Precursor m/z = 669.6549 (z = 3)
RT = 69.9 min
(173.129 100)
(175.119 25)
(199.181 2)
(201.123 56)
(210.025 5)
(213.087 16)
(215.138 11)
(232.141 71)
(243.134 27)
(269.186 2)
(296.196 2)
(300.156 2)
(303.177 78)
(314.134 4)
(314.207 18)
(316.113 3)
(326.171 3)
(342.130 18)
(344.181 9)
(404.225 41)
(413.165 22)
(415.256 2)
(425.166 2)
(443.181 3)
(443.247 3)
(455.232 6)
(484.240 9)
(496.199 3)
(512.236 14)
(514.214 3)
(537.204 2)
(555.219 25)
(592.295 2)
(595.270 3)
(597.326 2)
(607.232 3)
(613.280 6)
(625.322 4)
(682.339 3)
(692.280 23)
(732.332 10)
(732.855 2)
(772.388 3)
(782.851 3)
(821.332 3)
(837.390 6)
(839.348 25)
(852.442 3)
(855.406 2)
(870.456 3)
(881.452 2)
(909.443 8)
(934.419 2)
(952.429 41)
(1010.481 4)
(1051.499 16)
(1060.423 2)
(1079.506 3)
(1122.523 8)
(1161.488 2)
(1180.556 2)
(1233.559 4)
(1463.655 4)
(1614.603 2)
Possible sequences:
1. SLLETPDEAVLFHC[+47.9847]TAGR (probable)
Theoretical neutral mass: 2005.9415 Da | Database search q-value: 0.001 | From protein: Tyrosine specific protein phosphatases domain-containing protein (SMACR_02700, A0A8S9A808) | Location: 175-192 | Residues the ladder does not order: S1-L2, P6-A9
Matched peaks:
173.129: a2
175.119: y1
201.123: b2
213.087: int. PD
215.138: int. LE-CO
232.141: y2
243.134: int. LE
296.196: b3-H2O
300.156: int. EAV
303.177: y3
314.134: int. TPD
314.207: b3
316.113: int. DEA
326.171: int. LET-H2O
342.130: int. PDE
344.181: int. LET
404.225: y4
413.165: int. PDEA
415.256: a4
443.247: b4
512.236: int. PDEAV
537.204: y5-H2O
555.219: y5
625.322: int. PDEAVL
692.280: y6
732.332: y13²⁺
782.851: y14²⁺
821.332: y7-H2O
839.348: y7
934.419: y8-H2O
952.429: y8
1051.499: y9
1233.559: y11-H2O
1463.655: y13

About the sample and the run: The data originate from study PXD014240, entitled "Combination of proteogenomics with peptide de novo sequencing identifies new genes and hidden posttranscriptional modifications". Sampled organism(s): Sordaria macrospora. Conditions of this sample: strain: R19027 (wild type); genotype: wild type; genome: PRJNA391581; material: mycelium; time: 7 days; medium: BMM liquid medium; method: trypsin digestion, pH 8. Proteins were subjected to digestion with trypsin.